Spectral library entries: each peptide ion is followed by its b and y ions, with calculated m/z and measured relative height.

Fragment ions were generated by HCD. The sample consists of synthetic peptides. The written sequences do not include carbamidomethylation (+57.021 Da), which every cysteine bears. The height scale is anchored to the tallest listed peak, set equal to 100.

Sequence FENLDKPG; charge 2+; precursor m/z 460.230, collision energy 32
```
1) (173.092 100.0) y2
2) (277.118 74.0) b2
3) (643.341 63.0) y6
4) (301.187 43.0) y3
5) (416.214 38.0) y4
6) (391.161 33.0) b3
7) (772.384 26.0) y7
8) (529.298 21.0) y5
```

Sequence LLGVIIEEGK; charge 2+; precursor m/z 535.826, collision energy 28
```
1) (844.477 100.0) y8
2) (688.388 35.0) y6
3) (227.175 30.0) b2
4) (575.304 15.0) y5
5) (284.197 14.0) b3
6) (957.562 12.0) y9
7) (383.265 9.0) b4
8) (462.219 6.0) y4
9) (787.456 6.0) y7
10) (333.177 4.0) y3
11) (204.134 3.0) y2
12) (479.284 3.0) y9++
13) (496.349 2.0) b5
```

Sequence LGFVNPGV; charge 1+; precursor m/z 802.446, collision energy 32
```
1) (272.160 100.0) y3
2) (318.181 45.0) b3
3) (386.203 36.0) y4
4) (531.293 20.0) b5
5) (417.250 11.0) b4
6) (171.113 3.0) b2
7) (175.108 3.0) y2
8) (628.345 3.0) b6
9) (685.367 3.0) b7
```

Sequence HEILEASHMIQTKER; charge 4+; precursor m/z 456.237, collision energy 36
```
1) (267.109 100.0) b2
2) (380.193 81.0) b3
3) (175.119 80.0) y1
4) (774.447 67.0) y6
5) (905.487 62.0) y7
6) (533.304 53.0) y4
7) (661.363 49.0) y5
8) (459.227 42.0) b8++
9) (493.277 40.0) b4
10) (304.162 36.0) y2
11) (521.777 31.0) y8++
12) (432.257 26.0) y3
13) (622.320 23.0) b5
14) (524.748 19.0) b9++
15) (780.389 19.0) b7
16) (348.187 17.0) y8+++
17) (665.333 16.0) y11++
18) (721.875 9.0) y12++
19) (565.293 7.0) y9++
20) (693.357 7.0) b6
21) (453.247 5.0) y7++
22) (600.811 5.0) y10++
23) (267.156 4.0) y4++
```

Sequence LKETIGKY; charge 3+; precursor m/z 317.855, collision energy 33
```
1) (367.198 100.0) y3
2) (182.081 25.8) y1
3) (472.277 24.2) b4
4) (242.186 22.6) b2
5) (310.176 22.6) y2
6) (371.229 17.7) b3
7) (480.282 9.7) y4
8) (419.737 6.5) y7++
9) (581.329 4.8) y5
10) (710.372 3.2) y6
```

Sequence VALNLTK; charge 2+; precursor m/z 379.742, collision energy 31
```
1) (659.409 100.0) y6
2) (588.372 79.0) y5
3) (248.160 66.0) y2
4) (171.113 54.0) b2
5) (361.245 34.0) y3
6) (475.287 34.0) y4
7) (147.113 24.0) y1
```